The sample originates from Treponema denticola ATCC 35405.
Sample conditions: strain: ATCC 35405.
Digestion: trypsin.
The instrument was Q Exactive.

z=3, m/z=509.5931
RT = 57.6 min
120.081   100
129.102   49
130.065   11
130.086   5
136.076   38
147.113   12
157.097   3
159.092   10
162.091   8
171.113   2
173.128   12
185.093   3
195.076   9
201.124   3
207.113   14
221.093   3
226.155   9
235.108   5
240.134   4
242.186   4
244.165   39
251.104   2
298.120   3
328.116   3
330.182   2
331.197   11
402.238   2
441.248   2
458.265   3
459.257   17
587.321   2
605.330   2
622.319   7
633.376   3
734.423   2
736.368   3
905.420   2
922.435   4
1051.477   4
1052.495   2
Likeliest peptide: FSLKEWNYGASPK
P(correct): 0.99
Molecular formula: C72H103N17O20; Calculated mass: 1525.7565 Da; Error: +0.6 ppm; Matched intensity: 88%; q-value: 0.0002; From protein: lipoate--protein ligase (TDE_2647, Q73JC8); Protein positions: 235-247; Organism: Treponema denticola; Precursor neutral mass: 1525.757 Da
Ions assigned:
120.081   100 (imm. F)
129.102   49 (y1-H2O)
130.065   11 (?)
130.086   5 (y1-NH3)
136.076   38 (imm. Y)
147.113   12 (y1)
157.097   3 (y3-H2O++)
159.092   10 (imm. W)
162.091   8 (?)
171.113   2 (?)
173.128   12 (int SL-CO)
185.093   3 (int SP)
195.076   9 (?)
201.124   3 (int SL)
207.113   14 (a2)
221.093   3 (int YG)
226.155   9 (y2-H2O)
235.108   5 (b2)
240.134   4 (?)
242.186   4 (int LK)
244.165   39 (y2)
251.104   2 (?)
298.120   3 (?)
328.116   3 (?)
330.182   2 (b3-H2O)
331.197   11 (y3)
402.238   2 (y4)
441.248   2 (y5-H2O)
458.265   3 (int SLKE)
459.257   17 (y5)
587.321   2 (b5-H2O)
605.330   2 (b5)
622.319   7 (y6)
633.376   3 (?)
734.423   2 (?)
736.368   3 (y7)
905.420   2 (y8-NH3)
922.435   4 (y8)
1051.477   4 (y9)
1052.495   2 (?)